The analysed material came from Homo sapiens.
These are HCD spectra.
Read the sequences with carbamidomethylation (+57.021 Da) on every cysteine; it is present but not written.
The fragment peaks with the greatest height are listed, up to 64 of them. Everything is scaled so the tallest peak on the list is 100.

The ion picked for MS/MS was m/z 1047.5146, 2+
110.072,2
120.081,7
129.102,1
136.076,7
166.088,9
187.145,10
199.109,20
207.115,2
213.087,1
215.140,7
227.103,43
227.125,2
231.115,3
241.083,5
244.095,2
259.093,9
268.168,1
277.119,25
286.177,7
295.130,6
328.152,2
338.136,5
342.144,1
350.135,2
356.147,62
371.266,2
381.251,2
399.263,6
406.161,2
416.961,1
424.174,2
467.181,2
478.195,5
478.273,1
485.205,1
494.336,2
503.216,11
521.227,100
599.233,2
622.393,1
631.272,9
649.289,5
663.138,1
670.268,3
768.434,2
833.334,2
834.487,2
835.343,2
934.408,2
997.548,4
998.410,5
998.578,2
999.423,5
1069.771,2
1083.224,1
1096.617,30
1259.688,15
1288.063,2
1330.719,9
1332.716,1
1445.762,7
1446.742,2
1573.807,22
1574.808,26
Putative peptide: TIAILGAGHYVYADQPEEF, confident, 99%
Modified residues: none; Calculated mass: 2093.0106 Da; Share of listed intensity explained: 91%; Protein: 1-acylglycerol-3-phosphate O-acyltransferase ABHD5 (ABHD5, Q8WTS1); Location: 319-337; Order not shown by the fragments: T1-I2, L5-H9
Fragment ions:
110.072,2 immonium H
120.081,7 immonium F
129.102,1 n/a
136.076,7 immonium Y
166.088,9 y1
187.145,10 a2
199.109,20 internal PE-CO
207.115,2 n/a
213.087,1 n/a
215.140,7 b2
227.103,43 internal PE
227.125,2 n/a
231.115,3 n/a
241.083,5 internal EE-H2O
244.095,2 internal DQ
259.093,9 internal EE
268.168,1 b3-H2O
277.119,25 y2-H2O
286.177,7 b3
295.130,6 y2
328.152,2 n/a
338.136,5 internal PEE-H2O
342.144,1 n/a
350.135,2 internal YAD
356.147,62 internal PEE
371.266,2 a4
381.251,2 b4-H2O
399.263,6 b4
406.161,2 y3-H2O
416.961,1 n/a
424.174,2 y3
467.181,2 n/a
478.195,5 internal YADQ
478.273,1 n/a
485.205,1 n/a
494.336,2 b5-H2O
503.216,11 y4-H2O
521.227,100 y4
599.233,2 n/a
622.393,1 b7-H2O
631.272,9 y5-H2O
649.289,5 y5
663.138,1 n/a
670.268,3 n/a
768.434,2 n/a
833.334,2 n/a
834.487,2 b9
835.343,2 y7
934.408,2 n/a
997.548,4 b10
998.410,5 y8
998.578,2 n/a
999.423,5 n/a
1069.771,2 n/a
1083.224,1 n/a
1096.617,30 b11
1259.688,15 b12
1288.063,2 n/a
1330.719,9 b13
1332.716,1 n/a
1445.762,7 b14
1446.742,2 n/a
1573.807,22 b15
1574.808,26 b15 M+1